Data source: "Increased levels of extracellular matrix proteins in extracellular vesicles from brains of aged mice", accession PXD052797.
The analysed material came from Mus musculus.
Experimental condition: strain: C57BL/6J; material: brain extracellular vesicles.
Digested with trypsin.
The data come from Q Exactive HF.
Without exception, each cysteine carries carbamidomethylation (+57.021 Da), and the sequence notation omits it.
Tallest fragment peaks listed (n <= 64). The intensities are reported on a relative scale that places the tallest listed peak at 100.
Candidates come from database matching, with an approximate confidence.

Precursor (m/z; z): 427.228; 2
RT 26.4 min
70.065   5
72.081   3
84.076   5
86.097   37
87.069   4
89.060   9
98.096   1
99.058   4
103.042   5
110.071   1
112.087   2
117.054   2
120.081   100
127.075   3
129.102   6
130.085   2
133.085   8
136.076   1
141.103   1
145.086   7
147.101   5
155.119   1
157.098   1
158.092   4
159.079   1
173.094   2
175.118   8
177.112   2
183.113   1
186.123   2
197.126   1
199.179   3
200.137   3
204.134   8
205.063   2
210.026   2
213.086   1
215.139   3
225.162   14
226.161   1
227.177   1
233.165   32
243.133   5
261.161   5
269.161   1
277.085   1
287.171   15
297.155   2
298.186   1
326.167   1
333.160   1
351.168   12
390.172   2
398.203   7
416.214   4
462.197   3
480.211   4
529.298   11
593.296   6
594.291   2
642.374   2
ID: FLLEM(ox)GK
Match confidence: high, 99%
Modifications: oxidation on M5
Matched intensity: 69%
Bonds covered: 4 of 6
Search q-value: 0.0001
Protein match: Synaptic vesicle glycoprotein 2B (Sv2b, Q8BG39)
Position in protein: 303-309
Order not shown by the fragments: F1-L2, G6-K7
Ions assigned:
86.097: immonium L/I
120.081: immonium F
129.102: y1-H2O+
130.085: y1-NH3+
186.123: y2-H2O+
199.179: internal LL-CO
204.134: y2+
205.063: internal M(ox)G
215.139: internal LE-CO
227.177: internal LL
233.165: a2+
243.133: internal LE
261.161: b2+
277.085: internal EM(ox)
287.171: y3-CH4SO+
297.155: y5++
333.160: y3-H2O+
351.168: y3+
390.172: internal LEM(ox)
416.214: y4-CH4SO+
462.197: y4-H2O+
480.211: y4+
529.298: y5-CH4SO+
593.296: y5+